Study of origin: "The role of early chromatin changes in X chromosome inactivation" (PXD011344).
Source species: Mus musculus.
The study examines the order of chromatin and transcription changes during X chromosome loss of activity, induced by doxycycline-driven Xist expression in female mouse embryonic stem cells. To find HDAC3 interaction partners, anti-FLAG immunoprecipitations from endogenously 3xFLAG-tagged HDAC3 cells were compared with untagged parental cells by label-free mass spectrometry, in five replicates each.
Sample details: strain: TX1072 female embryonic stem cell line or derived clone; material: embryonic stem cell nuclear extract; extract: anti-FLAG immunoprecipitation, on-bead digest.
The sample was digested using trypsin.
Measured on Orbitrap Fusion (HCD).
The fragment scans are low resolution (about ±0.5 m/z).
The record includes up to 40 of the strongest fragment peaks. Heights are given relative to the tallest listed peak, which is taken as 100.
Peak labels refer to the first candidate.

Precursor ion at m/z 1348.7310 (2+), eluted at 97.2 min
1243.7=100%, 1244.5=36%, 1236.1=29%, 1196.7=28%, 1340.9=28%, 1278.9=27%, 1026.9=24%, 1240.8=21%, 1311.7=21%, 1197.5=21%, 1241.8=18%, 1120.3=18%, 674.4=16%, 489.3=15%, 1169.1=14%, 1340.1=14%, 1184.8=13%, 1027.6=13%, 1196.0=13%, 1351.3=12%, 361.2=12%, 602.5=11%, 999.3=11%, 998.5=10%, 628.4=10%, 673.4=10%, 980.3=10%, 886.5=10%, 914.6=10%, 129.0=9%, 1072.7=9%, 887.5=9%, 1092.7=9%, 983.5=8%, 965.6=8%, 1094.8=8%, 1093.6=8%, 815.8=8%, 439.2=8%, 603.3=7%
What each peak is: 1026.9: y19(2+), 674.4: a7, 489.3: y4, 1340.1: prec-18(2+), 361.2: y3, 602.5: y5, 998.5: y18(2+), 673.4: y6, 129.0: y1-18, 983.5: b10, 965.6: b10-18
Interpretation: SLEEGEGPIAVIMTPTRELALQITK 90%
PTMs: none; Calculated monoisotopic mass: 2695.4466 Da; Bond coverage: 7 of 24; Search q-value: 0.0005; Protein match: Probable ATP-dependent RNA helicase DDX46 (Ddx46, Q569Z5); Protein's organism: Mus musculus; Precursor neutral mass: 2695.447 Da